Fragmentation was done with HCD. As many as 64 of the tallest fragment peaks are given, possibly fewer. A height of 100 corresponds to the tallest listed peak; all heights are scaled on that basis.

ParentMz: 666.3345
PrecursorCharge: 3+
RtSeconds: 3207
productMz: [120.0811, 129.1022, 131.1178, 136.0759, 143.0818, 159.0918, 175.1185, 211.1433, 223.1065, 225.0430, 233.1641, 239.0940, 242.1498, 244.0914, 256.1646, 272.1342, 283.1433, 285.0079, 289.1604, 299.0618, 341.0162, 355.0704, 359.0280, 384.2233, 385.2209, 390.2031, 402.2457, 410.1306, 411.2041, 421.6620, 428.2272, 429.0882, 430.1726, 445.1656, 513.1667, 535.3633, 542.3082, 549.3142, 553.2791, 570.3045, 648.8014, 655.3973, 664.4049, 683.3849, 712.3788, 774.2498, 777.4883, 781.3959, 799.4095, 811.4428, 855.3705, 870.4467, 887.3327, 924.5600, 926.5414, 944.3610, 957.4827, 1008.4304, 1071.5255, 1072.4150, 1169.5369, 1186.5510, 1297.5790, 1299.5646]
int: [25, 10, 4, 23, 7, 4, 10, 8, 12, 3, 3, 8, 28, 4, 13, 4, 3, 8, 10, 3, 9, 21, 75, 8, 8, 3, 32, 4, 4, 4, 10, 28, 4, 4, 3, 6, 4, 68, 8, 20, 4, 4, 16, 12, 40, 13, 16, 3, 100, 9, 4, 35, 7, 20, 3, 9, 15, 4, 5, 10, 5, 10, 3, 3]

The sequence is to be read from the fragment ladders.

Charge 3+ and m/z 666.3345 put the neutral mass of the precursor at 1995.982 Da.

From the C-terminus, the y series, with water plus one proton (19.018) as its origin:
y1 175.1185: +156.1007 = R
y2 289.1604: +114.0419 = N
y3 402.2457: +113.0853 = L/I
y4 549.3142: +147.0685 = F
y5 712.3788: +163.0646 = Y
y6 799.4095: +87.0307 = S
y7 870.4467: +71.0372 = A
y8 957.4827: +87.0360 = S
y9 1071.5255: +114.0428 = N
y10 1186.5510: +115.0255 = D
Interval from the last y ion to the full peptide (MH+): 810.44 = an unread stretch

b ladder, starting at 1.007 for a proton, read from the N-terminus:
b2 143.0818: +142.0745 = a mass that would fit A + A
b3 256.1646: +113.0828 = L/I
b4 384.2233: +128.0587 = Q
b5 570.3045: +186.0812 = W
b6 683.3849: +113.0804 = L/I
b7 811.4428: +128.0579 = Q

Sequence with mass gaps: [gap 142.0745]LQWLQDNSASYFLNR. Any L could be I.

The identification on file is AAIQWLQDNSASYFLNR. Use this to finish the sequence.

AA accounts for the 142.0745 gap (calc. 142.074).
Total: 1995.980 Da calculated, 1995.982 Da from the precursor.

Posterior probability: 99%
Peak assignments: 175.12 (y1) | 289.16 (y2) | 402.25 (y3) | 549.31 (y4) | 712.38 (y5) | 799.41 (y6) | 870.45 (y7) | 957.48 (y8) | 1071.53 (y9) | 1186.55 (y10) | 143.08 (b2) | 256.16 (b3) | 384.22 (b4) | 570.30 (b5) | 683.38 (b6) | 811.44 (b7) | 272.13 (y2-NH3) | 385.22 (y3-NH3) | 781.40 (y6-H2O) | 1169.54 (y10-NH3) | 1297.58 (y11-NH3) | 648.80 (y11-H2O++) | 553.28 (b5-NH3) | 542.31 (a5) | 655.40 (a6) | 242.15 (int IQ) | 244.09 (int QD) | 428.23 (int IQW) | 445.17 (int QDNS) | 120.08 (immonium F) | 136.08 (immonium Y) | 159.09 (immonium W)